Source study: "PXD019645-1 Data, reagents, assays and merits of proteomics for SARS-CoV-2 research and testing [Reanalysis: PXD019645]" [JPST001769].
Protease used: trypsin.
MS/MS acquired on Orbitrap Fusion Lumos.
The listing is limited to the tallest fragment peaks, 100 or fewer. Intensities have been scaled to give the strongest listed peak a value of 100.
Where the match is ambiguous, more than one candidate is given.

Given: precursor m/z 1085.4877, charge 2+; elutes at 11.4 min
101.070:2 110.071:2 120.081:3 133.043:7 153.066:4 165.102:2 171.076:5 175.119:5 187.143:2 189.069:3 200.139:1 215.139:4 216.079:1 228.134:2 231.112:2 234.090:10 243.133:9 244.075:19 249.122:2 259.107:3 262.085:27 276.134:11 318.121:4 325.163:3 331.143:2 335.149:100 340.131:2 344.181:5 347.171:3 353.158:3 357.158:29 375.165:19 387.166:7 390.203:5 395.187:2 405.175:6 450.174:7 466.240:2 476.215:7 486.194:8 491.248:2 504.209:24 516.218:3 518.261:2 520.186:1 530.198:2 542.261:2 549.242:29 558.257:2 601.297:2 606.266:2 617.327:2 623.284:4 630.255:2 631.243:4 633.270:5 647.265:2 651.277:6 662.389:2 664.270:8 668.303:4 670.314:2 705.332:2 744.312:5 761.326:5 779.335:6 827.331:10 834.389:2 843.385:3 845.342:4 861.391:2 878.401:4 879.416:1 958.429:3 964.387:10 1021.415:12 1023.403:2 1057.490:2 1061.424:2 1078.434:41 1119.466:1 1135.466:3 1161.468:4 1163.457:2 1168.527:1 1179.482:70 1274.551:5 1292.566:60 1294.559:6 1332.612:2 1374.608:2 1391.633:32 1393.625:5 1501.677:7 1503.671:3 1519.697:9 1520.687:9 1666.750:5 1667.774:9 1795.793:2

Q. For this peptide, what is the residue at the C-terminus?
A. Arginine [R].

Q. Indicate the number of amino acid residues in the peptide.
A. 18 residues long.

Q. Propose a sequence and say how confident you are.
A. C[Carbamidomethyl]TLEFQVITGGHYDVDC[Carbamidomethyl]R
Reliability: very high

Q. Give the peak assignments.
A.
y2: 335.149
y10: 1179.482
y11: 1292.566
y9: 1078.434
y12: 1391.633
y4: 549.242
b3-H2O: 357.158
b2: 262.085
b4: 504.209
b2-H2O: 244.075
b3: 375.165
y8: 1021.415
int. FQ: 276.134
y6: 827.331
a2: 234.090
y7: 964.387
int. LE: 243.133
y13: 1519.697
b4-H2O: 486.194
y5: 664.270
int. EFQ-H2O: 387.166
a4: 476.215
a1: 133.043
y3: 450.174
y13-H2O: 1501.677
b5: 651.277
int. EFQ: 405.175
b6: 779.335
y14: 1666.750
y11-H2O: 1274.551
int. TLE: 344.181
b6-H2O: 761.326
y1: 175.119
b5-H2O: 633.270
int. LEF: 390.203
int. TL: 215.139
y10-H2O: 1161.468
a5: 623.284
b7: 878.401
y2-NH3: 318.121
imm. F: 120.081
int. TGGH: 353.158
a3: 347.171
int. TLEF: 491.248
int. TL-CO: 187.143
y12-NH3: 1374.608
imm. H: 110.071
b7-NH3: 861.391
int. QV: 228.134
y15: 1795.793
imm. Q: 101.070
int. LEFQ: 518.261
int. QV-CO: 200.139

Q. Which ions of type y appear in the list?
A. y1, y2, y3, y4, y5, y6, y7, y8, y9, y10, y11, y12, y13, y14 and y15.

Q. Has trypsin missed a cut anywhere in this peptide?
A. There are none.